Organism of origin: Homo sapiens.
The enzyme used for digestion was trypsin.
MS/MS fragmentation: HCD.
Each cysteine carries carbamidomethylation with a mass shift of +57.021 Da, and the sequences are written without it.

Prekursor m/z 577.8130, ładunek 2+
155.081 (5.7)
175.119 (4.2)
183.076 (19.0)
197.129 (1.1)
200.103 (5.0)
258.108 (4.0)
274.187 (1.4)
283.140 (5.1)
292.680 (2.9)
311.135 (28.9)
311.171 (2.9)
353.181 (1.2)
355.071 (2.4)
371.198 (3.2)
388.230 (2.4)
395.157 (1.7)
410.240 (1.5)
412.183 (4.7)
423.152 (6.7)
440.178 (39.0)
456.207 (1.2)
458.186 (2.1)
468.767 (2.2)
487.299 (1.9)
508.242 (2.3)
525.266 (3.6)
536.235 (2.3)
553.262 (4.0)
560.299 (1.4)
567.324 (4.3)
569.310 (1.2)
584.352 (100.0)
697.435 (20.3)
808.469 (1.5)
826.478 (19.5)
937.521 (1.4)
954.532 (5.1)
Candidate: (+42.01)-TGQEIPVNVR (99%)
Elemental formula: C49H83N15O17 | Calculated monoisotopic mass: 1153.6091 Da | Precursor mass error: +2.0 ppm | Share of listed intensity explained: 85% | Backbone bonds with an ion: 8 of 9 | Source protein: Cytosolic non-specific dipeptidase (CNDP2, Q96KP4) | Location: 150-159
Ion assignments: 175.119: y1; 274.187: y2; 388.230: y3; 487.299: y4; 584.352: y5; 292.680: y5(2+); 697.435: y6; 826.478: y7; 954.532: y8; 458.186: b4; 567.324: y5-NH3; 808.469: y7-H2O; 468.767: y8-H2O(2+); 183.076: b2-H2O; 311.135: b3-H2O; 440.178: b4-H2O; 553.262: b5-H2O; 197.129: internal-PV; 258.108: internal-QE; 311.171: internal-PVN; 410.240: internal-PVNV